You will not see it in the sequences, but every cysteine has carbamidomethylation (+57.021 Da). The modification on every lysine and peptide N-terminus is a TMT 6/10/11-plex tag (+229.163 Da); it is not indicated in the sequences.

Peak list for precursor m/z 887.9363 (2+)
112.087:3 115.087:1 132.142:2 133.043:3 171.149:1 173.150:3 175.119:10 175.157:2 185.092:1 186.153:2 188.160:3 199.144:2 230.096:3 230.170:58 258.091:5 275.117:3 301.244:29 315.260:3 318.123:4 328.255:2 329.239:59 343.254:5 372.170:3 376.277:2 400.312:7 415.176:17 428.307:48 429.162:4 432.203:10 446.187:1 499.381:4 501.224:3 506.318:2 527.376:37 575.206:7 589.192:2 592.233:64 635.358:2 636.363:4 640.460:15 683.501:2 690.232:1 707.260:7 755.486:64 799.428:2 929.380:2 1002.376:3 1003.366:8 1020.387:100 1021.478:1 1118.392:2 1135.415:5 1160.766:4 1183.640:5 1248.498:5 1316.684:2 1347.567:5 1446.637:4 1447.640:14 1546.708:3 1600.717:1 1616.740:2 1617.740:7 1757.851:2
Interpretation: VVVLDPSEDCPCR, 0.99
Mods: only the fixed ones | Formula: C71[13C]4H124N19[15N]O25S2 | Mass error: -0.7 ppm | Protein's organism: Staphylococcus aureus
What each peak is:
- R-NH3 immonium, 112.087
- C(cam) immonium, 133.043
- internal VV-CO, 171.149
- y1, 175.119
- internal PS, 185.092
- internal VV, 199.144
- internal CP-CO, 230.096
- cleaved tag, 230.170
- internal CP, 258.091
- a1, 301.244
- y2-NH3, 318.123
- b1, 329.239
- a2, 400.312
- y3-NH3, 415.176
- b2, 428.307
- internal DPSE, 429.162
- y3, 432.203
- a3, 499.381
- b3, 527.376
- y4-NH3, 575.206
- internal PSEDC, 589.192
- y4, 592.233
- b4, 640.460
- y5-NH3, 690.232
- y5, 707.260
- b5, 755.486
- y8-H2O, 1002.376
- y8-NH3, 1003.366
- y8, 1020.387
- y9-NH3, 1118.392
- y9, 1135.415
- b9, 1183.640
- y10, 1248.498
- y11, 1347.567
- y12, 1446.637

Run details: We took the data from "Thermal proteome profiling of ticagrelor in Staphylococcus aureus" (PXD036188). Taxonomy: Staphylococcus aureus. Enzyme: trypsin. For these measurements the instrument was Q Exactive.